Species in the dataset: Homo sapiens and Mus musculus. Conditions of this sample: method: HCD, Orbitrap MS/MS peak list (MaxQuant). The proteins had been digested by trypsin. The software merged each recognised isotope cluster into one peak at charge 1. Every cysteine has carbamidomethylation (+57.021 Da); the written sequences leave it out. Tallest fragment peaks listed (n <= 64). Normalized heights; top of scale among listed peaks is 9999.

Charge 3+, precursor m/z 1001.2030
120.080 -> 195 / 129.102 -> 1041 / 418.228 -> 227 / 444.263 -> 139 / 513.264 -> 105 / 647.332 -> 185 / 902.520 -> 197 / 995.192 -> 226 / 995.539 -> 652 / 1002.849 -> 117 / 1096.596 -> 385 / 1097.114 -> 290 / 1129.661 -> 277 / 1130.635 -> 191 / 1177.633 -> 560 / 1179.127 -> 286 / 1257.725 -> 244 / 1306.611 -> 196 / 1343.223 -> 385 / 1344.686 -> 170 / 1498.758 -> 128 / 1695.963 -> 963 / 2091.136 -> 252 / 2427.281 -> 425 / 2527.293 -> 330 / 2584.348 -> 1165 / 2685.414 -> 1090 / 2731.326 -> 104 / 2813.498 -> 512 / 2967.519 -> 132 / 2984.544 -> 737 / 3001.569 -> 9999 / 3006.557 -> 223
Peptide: STKTGTAYTFFTPNNIKQVSDLISVLR
Reliability: 0.90
Modifications: none | Chemical formula: C135H217N35O42 | Monoisotopic mass: 3000.5920 Da | Mass error: -1.6 ppm | Matched intensity: 79% | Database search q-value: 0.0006 | Precursor neutral mass: 3000.587 Da | Residues whose order the peaks leave open: S1-T2, T6-A7, F10-T12, P13-I16, Q18-V19, S20-R27
Fragment annotation:
120.080 -> 195 imm(F) / 129.102 -> 1041 ? / 418.228 -> 227 b4 / 444.263 -> 139 ? / 513.264 -> 105 ? / 647.332 -> 185 b7 / 902.520 -> 197 y8 / 995.192 -> 226 precursor-H2O^3 / 995.539 -> 652 precursor-NH3^3 / 1002.849 -> 117 ? / 1096.596 -> 385 y19^2 / 1097.114 -> 290 ? / 1129.661 -> 277 y10 / 1130.635 -> 191 ? / 1177.633 -> 560 ? / 1179.127 -> 286 ? / 1257.725 -> 244 y11 / 1306.611 -> 196 b12 / 1343.223 -> 385 y24^2 / 1344.686 -> 170 ? / 1498.758 -> 128 ? / 1695.963 -> 963 y15 / 2091.136 -> 252 y18 / 2427.281 -> 425 ? / 2527.293 -> 330 y22 / 2584.348 -> 1165 y23 / 2685.414 -> 1090 y24 / 2731.326 -> 104 ? / 2813.498 -> 512 y25 / 2967.519 -> 132 ? / 2984.544 -> 737 ? / 3001.569 -> 9999 precursor / 3006.557 -> 223 ?